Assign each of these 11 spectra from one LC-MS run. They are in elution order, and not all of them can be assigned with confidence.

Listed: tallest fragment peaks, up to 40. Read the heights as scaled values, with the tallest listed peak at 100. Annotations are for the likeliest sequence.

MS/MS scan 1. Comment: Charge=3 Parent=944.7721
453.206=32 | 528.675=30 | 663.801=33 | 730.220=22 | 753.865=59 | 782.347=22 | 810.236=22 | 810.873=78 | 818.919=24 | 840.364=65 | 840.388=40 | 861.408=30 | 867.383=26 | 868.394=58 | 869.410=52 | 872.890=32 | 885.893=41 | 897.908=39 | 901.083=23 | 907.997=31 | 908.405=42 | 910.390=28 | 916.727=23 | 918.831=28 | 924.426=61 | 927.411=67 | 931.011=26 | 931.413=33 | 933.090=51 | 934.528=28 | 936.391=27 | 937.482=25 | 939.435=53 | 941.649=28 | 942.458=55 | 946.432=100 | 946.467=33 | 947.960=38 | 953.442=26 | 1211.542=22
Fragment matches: 840.388: y8 | 927.411: y9 +S | 1211.542: y12 +GQV | 663.801: y13^2 +N[+0.9840] | 897.908: y17^2 | 453.206: b4 | 782.347: b7 +SQN | 910.390: b8 +Q | 753.865: b13^2 | 953.442: b17^2
Leading candidate: LDSHSQNQKPEELN[+0.9840]GQVSPDEHSGAK (likely, 75%)

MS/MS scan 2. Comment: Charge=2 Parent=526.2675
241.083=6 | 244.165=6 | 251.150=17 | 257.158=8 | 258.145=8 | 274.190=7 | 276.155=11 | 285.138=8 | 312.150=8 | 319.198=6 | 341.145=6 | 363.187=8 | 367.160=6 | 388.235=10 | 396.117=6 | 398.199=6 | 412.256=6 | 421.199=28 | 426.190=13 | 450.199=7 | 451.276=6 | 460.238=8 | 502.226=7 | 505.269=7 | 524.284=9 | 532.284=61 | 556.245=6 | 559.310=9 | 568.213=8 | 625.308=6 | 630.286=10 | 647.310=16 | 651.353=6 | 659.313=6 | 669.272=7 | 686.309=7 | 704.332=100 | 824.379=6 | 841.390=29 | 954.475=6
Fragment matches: 274.190: y2 +VR | 532.284: y5 +GSN | 647.310: y6 +D | 704.332: y7 +G | 841.390: y8 +H | 421.199: y8^2 | 954.475: y9 +I | 257.158: y2-NH3 | 630.286: y6-NH3 | 251.150: internal IH
Leading candidate: PIHGDGSNVR (confident, 99%)

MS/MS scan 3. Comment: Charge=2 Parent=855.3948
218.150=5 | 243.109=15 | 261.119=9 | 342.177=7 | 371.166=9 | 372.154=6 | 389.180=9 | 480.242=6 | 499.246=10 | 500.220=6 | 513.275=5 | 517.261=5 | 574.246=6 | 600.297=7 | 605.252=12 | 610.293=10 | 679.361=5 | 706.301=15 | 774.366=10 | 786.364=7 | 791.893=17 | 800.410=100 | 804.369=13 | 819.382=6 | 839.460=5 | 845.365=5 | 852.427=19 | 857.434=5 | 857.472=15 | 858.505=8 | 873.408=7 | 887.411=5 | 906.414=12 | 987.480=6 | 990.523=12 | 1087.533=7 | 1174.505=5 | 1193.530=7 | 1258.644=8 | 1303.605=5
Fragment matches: 261.119: y2 +QN | 389.180: y3 +Q | 605.252: y5 +SE | 706.301: y6 +T | 819.382: y7 +L | 906.414: y8 +S | 1193.530: y11 +TGE | 517.261: b6 | 804.369: b9 +TGE | 243.109: y2-H2O | 371.166: y3-H2O | 372.154: y3-NH3 | 499.246: b6-H2O | 600.297: b7-H2O | 786.364: b9-H2O | 1087.533: b12-H2O | 1303.605: b14-H2O
Leading candidate: VTSASATGESLTSEQQN (probable, 90%)

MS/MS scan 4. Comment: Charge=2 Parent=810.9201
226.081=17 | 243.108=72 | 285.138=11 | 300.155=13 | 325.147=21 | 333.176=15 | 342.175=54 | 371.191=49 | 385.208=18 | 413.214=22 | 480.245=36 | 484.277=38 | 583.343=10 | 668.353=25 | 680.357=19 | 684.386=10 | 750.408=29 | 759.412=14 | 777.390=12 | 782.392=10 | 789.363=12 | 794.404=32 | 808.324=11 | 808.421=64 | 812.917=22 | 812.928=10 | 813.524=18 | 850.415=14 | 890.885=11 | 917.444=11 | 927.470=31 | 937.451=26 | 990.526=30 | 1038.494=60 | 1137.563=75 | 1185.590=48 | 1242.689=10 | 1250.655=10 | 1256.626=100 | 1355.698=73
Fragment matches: 850.415: y8 | 937.451: y9 +S | 1038.494: y10 +T | 1137.563: y11 +V | 1250.655: y12 +I | 300.155: b3 +AVE | 371.191: b4 +A | 484.277: b5 +I | 583.343: b6 +V | 684.386: b7 +T
Leading candidate: AVEAIVTSSDSSLVDK (probable, 90%)

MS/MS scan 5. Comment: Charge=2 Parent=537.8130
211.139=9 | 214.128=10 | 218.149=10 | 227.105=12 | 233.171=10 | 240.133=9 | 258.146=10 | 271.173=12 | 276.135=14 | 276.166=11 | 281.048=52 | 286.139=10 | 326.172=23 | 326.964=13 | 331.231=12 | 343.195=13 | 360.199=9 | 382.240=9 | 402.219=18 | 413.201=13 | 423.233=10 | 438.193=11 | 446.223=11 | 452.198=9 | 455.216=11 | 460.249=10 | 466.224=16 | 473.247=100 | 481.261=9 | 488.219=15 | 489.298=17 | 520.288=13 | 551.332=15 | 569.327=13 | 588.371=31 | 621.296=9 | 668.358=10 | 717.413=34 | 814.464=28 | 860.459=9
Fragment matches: 218.149: y2 +AK | 331.231: y3 +L | 489.298: y5 +SA | 588.371: y6 +V | 717.413: y7 +E | 814.464: y8 +P | 240.133: internal VSA-H2O | 258.146: internal VSA | 326.172: internal PEV | 343.195: internal SALA | 413.201: internal PEVS
Leading candidate: LFPEVSALAK (confident, 99%)

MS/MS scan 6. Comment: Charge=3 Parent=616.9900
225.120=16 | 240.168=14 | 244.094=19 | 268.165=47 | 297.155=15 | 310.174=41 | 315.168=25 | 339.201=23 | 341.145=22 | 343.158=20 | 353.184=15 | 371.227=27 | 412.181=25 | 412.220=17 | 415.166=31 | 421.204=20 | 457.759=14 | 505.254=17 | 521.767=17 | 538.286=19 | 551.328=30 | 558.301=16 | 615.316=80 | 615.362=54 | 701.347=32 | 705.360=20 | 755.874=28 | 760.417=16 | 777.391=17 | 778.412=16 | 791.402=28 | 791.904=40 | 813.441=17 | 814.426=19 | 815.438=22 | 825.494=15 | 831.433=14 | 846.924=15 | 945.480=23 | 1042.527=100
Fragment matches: 310.174: y2 +YK | 538.286: y4 +VE | 701.347: y5 +Y | 814.426: y6 +I | 945.480: y7 +M | 1042.527: y8 +P | 521.767: y8^2 | 755.874: y13^2 | 791.402: y14^2 +A | 268.165: b2 +[+26.0157]-IQ | 339.201: b3 +A | 421.204: y3-H2O | 846.924: y15-NH3^2 | 240.168: a2 | 297.155: internal AGPA | 341.145: internal GPAD | 412.220: internal PADK | 791.904: y14^2+i
Leading candidate: [+26.0157]-IQAGPADKPMIYVEYK (probable, 90%)

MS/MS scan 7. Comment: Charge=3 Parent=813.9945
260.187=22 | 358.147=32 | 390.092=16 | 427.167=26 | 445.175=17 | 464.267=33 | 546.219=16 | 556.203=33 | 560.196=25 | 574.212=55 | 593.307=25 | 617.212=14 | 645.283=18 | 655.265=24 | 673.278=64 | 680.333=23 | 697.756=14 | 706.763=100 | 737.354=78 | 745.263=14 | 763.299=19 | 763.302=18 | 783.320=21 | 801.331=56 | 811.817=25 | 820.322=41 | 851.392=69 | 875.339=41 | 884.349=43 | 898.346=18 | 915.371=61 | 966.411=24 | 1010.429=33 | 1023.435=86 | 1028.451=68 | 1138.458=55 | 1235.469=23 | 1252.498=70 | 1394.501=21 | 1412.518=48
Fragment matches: none made
Leading candidate: unassigned

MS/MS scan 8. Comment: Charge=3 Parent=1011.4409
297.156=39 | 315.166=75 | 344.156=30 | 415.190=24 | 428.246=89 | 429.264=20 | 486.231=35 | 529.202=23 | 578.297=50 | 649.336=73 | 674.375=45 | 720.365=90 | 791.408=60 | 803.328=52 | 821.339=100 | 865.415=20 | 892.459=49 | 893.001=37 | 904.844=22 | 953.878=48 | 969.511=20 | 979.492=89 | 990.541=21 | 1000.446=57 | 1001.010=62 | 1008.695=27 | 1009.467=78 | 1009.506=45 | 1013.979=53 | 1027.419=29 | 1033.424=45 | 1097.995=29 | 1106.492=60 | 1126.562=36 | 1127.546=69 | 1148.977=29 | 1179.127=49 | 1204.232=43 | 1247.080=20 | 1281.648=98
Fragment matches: 578.297: y6 | 649.336: y7 +A | 720.365: y8 +A | 791.408: y9 +A | 892.459: y10 +T | 979.492: y11 +S | 1126.562: y12 +F | 1000.446: y21^2 | 1106.492: y23^2 +PD | 344.156: b3 +NQT | 415.190: b4 +A | 486.231: b5 +A | 821.339: b8 +N[+0.9840]GY | 1033.424: b10 +PD | 1097.995: y23-NH3^2 | 803.328: b8-H2O | 315.166: internal TAAA
Leading candidate: NQTAAN[+0.9840]GYPDPSSGEDSDVFSTAAASAAAMK (probable, 90%)

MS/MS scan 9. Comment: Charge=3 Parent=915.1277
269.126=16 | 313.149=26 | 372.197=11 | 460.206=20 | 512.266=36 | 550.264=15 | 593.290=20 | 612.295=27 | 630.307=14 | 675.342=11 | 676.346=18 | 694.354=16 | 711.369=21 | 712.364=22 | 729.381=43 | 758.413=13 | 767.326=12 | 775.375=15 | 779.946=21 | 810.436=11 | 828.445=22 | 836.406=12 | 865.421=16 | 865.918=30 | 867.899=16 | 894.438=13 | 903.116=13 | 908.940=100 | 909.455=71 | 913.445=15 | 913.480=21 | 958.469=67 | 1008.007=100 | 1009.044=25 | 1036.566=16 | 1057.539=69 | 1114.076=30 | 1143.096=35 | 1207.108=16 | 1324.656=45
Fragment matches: 865.421: y16^2 | 908.940: y17^2 +S | 958.469: y18^2 +V | 1008.007: y19^2 +V | 1057.539: y20^2 +V | 1114.076: y21^2 +L | 1207.108: y23^2 +EG | 460.206: b5 | 630.307: b7 +GL | 729.381: b8 +V | 828.445: b9 +V | 676.346: y12-H2O^2 | 313.149: b4-H2O | 612.295: b7-H2O | 711.369: b8-H2O | 810.436: b9-H2O | 909.455: prec-NH3^3 | 865.918: y16^2+i
Leading candidate: AGTTEGLVVVSGTSDQAHFAQSLLHAF (probable, 90%)

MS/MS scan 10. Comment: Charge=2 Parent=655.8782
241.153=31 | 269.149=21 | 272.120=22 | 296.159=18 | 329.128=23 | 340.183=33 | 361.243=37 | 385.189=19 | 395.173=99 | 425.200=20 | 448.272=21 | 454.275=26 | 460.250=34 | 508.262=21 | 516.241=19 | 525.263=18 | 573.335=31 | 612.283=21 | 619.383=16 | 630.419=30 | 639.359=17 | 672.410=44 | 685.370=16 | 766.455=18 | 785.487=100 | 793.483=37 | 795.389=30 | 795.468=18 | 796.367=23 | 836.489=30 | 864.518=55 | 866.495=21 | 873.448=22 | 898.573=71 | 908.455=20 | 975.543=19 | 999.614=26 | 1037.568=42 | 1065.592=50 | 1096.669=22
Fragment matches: 460.250: y4 | 573.335: y5 +L | 672.410: y6 +V | 785.487: y7 +L | 898.573: y8 +I | 999.614: y9 +T | 1096.669: y10 +P | 639.359: b6 | 395.173: b4-H2O | 508.262: b5-H2O
Leading candidate: [+26.0157]-MGPTILVLSPTR (probable, 85%)

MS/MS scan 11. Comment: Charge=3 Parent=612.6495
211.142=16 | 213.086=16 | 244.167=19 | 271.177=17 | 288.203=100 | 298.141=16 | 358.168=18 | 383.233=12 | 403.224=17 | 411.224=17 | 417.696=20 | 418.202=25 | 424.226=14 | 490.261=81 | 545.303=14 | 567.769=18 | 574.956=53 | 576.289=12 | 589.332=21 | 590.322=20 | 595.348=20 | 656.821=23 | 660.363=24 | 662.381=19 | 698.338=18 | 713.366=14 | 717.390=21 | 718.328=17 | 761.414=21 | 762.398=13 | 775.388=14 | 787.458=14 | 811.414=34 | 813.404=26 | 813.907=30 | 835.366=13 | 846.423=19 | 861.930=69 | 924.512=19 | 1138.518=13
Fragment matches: 288.203: y2 +LR | 403.224: y3 +D | 490.261: y4 +S | 589.332: y5 +V | 660.363: y6 +A | 761.414: y7 +T | 656.821: y12^2 | 713.366: y13^2 +I | 813.404: y15^2 +AE | 861.930: y16^2 +P | 574.956: y16^3 | 211.142: b2 +IP | 411.224: b4 +AE | 595.348: b6 +IA | 811.414: b8 +SE | 924.512: b9 +I | 271.177: y2-NH3 | 298.141: internal PAE | 813.907: y15^2+i
Leading candidate: IPAEIASEIETAVSDLR with a sodium ion in place of a proton (+21.982 Da); the site is not settled (probable, 90%)

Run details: The sample analysed here came from Arabidopsis thaliana. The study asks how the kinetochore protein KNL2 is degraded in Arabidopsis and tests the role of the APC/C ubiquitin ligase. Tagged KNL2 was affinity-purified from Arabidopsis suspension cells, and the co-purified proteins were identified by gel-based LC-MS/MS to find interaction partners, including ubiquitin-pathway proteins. enzyme=trypsin. The mass spectrometer was maXis.